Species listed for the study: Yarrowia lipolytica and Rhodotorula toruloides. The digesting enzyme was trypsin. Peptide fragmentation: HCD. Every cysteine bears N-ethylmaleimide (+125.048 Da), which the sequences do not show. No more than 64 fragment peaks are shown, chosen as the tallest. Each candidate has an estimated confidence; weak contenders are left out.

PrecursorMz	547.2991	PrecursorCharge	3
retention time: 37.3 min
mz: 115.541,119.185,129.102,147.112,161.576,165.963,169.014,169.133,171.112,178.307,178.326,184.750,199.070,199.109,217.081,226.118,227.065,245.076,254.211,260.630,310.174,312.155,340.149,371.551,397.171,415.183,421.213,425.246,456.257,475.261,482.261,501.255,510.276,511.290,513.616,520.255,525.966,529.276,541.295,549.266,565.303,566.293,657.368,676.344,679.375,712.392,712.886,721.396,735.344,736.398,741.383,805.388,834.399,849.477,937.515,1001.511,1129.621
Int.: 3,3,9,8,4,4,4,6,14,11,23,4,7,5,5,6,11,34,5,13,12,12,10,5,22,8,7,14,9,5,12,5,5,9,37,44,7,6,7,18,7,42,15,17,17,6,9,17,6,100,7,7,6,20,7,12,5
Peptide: TPQAIKPVEGVPM[Oxidation]TR [0.99]
Mass error: -0.5 ppm; Matched intensity: 36%; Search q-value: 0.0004; Residues whose order the peaks leave open: A4-I5, P7-V8, G10-V11, P12-R15
Matched peaks:
520.255 → y4
260.630 → y4^2+
676.344 → y6 +GV
805.388 → y7 +E
1001.511 → y9 +PV
501.255 → y9^2+
1129.621 → y10 +K
565.303 → y10^2+
657.368 → y12^2+ +AI
721.396 → y13^2+ +Q
513.616 → y14^3+ +P
199.109 → b2 +TP
511.290 → b5 +QAI
456.257 → y4-64
937.515 → y9-64
712.392 → y13-18^2+
712.886 → y13-17^2+
171.112 → a2
525.966 → parent-64^3+
541.295 → parent-18^3+
482.261 → internal PVEGV